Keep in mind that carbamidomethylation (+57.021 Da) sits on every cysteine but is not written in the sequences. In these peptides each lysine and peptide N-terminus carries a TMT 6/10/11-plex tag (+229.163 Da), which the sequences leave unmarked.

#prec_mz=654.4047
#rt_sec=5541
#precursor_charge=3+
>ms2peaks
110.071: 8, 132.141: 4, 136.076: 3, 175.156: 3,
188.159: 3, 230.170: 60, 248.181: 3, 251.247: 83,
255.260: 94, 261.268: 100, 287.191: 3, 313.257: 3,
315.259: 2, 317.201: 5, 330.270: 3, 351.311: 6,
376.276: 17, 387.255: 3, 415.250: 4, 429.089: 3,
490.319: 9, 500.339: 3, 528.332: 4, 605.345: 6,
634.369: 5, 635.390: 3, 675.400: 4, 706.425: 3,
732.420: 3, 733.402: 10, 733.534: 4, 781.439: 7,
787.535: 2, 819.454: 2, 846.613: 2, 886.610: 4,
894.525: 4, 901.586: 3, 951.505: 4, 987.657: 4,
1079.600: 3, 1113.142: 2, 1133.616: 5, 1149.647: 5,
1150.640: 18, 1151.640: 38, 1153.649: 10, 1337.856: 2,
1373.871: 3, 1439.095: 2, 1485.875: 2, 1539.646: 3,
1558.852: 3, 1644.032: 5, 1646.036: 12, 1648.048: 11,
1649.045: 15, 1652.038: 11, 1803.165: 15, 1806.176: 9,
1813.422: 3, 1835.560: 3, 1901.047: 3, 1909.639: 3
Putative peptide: SKLVTQIQDNK, 0.90
PTMs: only the fixed ones
Theoretical neutral mass: 1960.1926 Da
Mass error: -0.1 ppm
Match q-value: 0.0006
Protein's organism: Mytilus galloprovincialis
Precursor neutral mass: 1960.192 Da
Peak annotations: 230.17 (tag ion) | 317.20 (b1) | 376.28 (y1) | 490.32 (y2) | 605.35 (y3) | 733.40 (y4) | 787.54 (b3) | 886.61 (b4) | 987.66 (b5)

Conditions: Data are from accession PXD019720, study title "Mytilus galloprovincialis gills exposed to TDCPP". The sample analysed here came from Mytilus galloprovincialis. The sample: run type: fraction series; material: gills; mixed conditions: control, solvent control (acetone) and TDCPP 10 µg/L at 7 and 28 days; extract: high pH reversed-phase peptide fraction; fraction: fraction 7. Proteolysis was carried out with trypsin. The spectra were recorded on LTQ Orbitrap Elite.